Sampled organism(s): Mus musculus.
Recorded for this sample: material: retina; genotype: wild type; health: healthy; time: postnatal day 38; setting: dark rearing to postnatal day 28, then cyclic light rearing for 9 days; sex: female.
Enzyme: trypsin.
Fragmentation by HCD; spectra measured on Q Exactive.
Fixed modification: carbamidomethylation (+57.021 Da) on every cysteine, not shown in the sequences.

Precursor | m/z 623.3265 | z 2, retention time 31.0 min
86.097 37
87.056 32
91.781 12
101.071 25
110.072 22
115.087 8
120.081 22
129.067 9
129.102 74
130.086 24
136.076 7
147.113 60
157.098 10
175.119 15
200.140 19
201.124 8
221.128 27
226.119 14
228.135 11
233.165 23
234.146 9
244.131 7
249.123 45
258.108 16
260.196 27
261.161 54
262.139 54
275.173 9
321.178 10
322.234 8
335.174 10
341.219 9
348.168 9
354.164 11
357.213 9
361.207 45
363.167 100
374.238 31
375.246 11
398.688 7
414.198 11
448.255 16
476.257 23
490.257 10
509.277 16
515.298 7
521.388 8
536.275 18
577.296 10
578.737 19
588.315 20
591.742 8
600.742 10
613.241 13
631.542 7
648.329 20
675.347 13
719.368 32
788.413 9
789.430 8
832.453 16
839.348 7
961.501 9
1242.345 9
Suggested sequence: GVQELAASSQQK
Confidence: near certain
Modified residues: none; Molecular formula: C51H88N16O20; Bonds covered: 9 of 11; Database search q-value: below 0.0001; Protein match: Calcium-binding and coiled-coil domain-containing protein 1 (Calcoco1, Q8CGU1); Stretches of unproven order: G1-V2, S9-Q10
Annotated peaks: Imm-L/I at 86.097 | Imm-Q at 101.071 | a2 at 129.102 | y1-NH3 at 130.086 | y1 at 147.113 | b2 at 157.098 | y2 at 275.173 | b4 at 414.198 | y4 at 490.257 | b5-H2O at 509.277 | y10-H2O++ at 536.275 | y5 at 577.296 | y6 at 648.329 | y7 at 719.368 | y8 at 832.453 | y9 at 961.501